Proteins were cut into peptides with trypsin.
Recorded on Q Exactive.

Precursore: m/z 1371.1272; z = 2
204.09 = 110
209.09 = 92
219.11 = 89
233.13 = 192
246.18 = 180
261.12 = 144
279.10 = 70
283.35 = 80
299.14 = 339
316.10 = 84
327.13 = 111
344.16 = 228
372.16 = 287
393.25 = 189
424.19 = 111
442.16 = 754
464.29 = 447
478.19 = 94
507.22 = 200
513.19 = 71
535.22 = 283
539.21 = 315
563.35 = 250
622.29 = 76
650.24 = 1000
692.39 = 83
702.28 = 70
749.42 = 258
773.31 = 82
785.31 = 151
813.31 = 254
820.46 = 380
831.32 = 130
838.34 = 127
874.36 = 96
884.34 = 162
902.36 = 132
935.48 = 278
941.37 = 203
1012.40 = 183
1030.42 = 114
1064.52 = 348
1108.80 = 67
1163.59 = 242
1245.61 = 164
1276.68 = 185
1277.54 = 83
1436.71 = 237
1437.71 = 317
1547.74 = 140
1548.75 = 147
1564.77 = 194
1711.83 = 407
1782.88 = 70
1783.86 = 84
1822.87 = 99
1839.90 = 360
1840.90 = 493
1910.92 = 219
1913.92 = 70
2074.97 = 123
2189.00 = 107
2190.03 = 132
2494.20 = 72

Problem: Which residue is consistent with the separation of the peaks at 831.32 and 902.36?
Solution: The observed gap, 71.04, agrees with the residue mass of alanine (A), 71.04.

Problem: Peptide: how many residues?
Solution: It contains 24 residues.

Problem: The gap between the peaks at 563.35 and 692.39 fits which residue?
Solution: Spacing 129.04 -> glutamate (E), residue mass 129.04.

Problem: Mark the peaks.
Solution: [(209.09, "b2-H2O"), (219.11, "internal AF"), (233.13, "internal PY-CO"), (246.18, "y2"), (261.12, "internal PY"), (279.10, "internal YD"), (299.14, "internal YY-CO"), (327.13, "internal YY"), (372.16, "b3-H2O"), (393.25, "y3"), (424.19, "internal PYY"), (442.16, "internal YYD"), (464.29, "y4"), (513.19, "internal YDYA"), (535.22, "b4-H2O"), (539.21, "internal PYYD"), (563.35, "y5"), (650.24, "b5-H2O"), (692.39, "y6"), (702.28, "internal PYYDY"), (749.42, "y7"), (773.31, "internal PYYDYA"), (813.31, "b6-H2O"), (820.46, "y8"), (831.32, "b6"), (874.36, "a7"), (884.34, "b7-H2O"), (902.36, "b7"), (935.48, "y9"), (941.37, "b8-H2O"), (1012.40, "b9-H2O"), (1030.42, "b9"), (1064.52, "y10"), (1163.59, "y11"), (1276.68, "y12"), (1436.71, "y13"), (1437.71, "y13 13C"), (1547.74, "y14-NH3"), (1548.75, "y14-NH3 13C"), (1564.77, "y14"), (1711.83, "y15"), (1782.88, "y16"), (1822.87, "y17-NH3"), (1839.90, "y17"), (1840.90, "y17 13C"), (1910.92, "y18"), (2189.00, "y20")]

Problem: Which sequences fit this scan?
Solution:
#1 EPYYDYAGAFQC(+57.02)LVEDAGEVAFVK (99%)

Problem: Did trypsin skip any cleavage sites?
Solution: It has none.

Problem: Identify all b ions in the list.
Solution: b6, b7 and b9.

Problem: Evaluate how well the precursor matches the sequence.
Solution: The mass error is +1.2 ppm, as the calculated m/z is 1371.1256.